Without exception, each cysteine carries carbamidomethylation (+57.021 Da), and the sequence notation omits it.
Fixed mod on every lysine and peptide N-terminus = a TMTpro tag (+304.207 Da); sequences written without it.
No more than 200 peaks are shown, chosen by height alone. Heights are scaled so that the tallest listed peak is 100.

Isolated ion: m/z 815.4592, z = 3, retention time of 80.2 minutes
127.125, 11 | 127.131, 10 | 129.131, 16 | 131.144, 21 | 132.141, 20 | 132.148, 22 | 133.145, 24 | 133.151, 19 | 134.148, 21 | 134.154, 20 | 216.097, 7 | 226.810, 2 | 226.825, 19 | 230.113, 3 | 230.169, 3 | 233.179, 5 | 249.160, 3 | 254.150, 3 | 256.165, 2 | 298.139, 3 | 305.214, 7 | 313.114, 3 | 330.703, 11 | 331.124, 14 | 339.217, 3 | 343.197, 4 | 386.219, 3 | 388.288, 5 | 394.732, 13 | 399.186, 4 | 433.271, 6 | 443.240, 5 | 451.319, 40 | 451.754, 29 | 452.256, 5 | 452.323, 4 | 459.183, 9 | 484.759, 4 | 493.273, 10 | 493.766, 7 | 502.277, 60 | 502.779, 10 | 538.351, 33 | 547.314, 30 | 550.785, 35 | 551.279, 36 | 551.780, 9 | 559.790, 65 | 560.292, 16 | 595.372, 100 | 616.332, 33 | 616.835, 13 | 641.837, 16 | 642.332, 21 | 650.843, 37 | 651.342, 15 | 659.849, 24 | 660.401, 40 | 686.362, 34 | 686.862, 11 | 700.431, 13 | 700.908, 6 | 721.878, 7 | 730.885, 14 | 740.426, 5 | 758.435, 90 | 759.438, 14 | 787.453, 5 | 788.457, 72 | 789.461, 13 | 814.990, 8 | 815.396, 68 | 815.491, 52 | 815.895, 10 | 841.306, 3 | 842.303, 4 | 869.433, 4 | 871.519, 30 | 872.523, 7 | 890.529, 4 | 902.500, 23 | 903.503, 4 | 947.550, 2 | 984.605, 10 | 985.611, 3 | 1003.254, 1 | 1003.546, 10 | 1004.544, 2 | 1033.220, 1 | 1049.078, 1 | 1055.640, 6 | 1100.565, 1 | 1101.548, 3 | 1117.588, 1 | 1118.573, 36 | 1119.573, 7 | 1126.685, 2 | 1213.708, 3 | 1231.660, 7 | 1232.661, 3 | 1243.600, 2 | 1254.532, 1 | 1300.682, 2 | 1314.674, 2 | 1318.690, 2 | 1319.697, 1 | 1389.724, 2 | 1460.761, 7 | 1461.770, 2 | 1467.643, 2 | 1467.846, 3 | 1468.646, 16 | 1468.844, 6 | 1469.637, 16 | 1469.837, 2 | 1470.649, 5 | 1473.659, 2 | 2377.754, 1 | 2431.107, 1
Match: GANLQNTDLSAALLYGSK
Confidence in the match: confident, 99%
Elemental formula: C95[13C]14H180N24[15N]4O34; Precursor error: -0.4 ppm; Intensity explained: 50%; Cleavages seen: 16 of 17; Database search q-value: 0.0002; Organism: Bdellovibrio bacteriovorus; Residues whose order the peaks leave open: G1-A2
What each peak is:
tag reporter 127.13
tag reporter 127.13
tag reporter 129.13
tag reporter 131.14
tag reporter 132.14
tag reporter 132.15
tag reporter 133.15
tag reporter 133.15
tag reporter 134.15
tag reporter 134.15
int. NT 216.10
int. SAA 230.11
int. AAL 256.17
cleaved tag 305.21
int. NTD-H2O 313.11
int. NTD 331.12
int. LSAA 343.20
b2 433.27
y1 451.32
y1 isotope 452.32
int. QNTD 459.18
y2 538.35
b3 547.31
y3 595.37
b4 660.40
y4-H2O 740.43
y4 758.44
y4 isotope 759.44
b5 788.46
b5 isotope 789.46
y5 871.52
y5 isotope 872.52
b6 902.50
b6 isotope 903.50
y6 984.61
y6 isotope 985.61
b7 1003.55
b7 isotope 1004.54
y7 1055.64
b8-H2O 1100.57
b8-NH3 1101.55
b8 1118.57
b8 isotope 1119.57
y8 1126.69
y9 1213.71
b9 1231.66
b9 isotope 1232.66
b10-H2O 1300.68
b10 1318.69
b10 isotope 1319.70
b11 1389.72
b12 1460.76
b12 isotope 1461.77

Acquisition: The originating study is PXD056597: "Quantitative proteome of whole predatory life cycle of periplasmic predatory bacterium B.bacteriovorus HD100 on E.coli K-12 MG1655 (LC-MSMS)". Organism(s): Bdellovibrio bacteriovorus HD100. Sample details: strain: HD100 and K-12 MG1655; material: cell pellet; genotype: wild type; medium: Ca/HEPES buffer. Proteolysis was carried out with trypsin. Instrument: Orbitrap Fusion Lumos.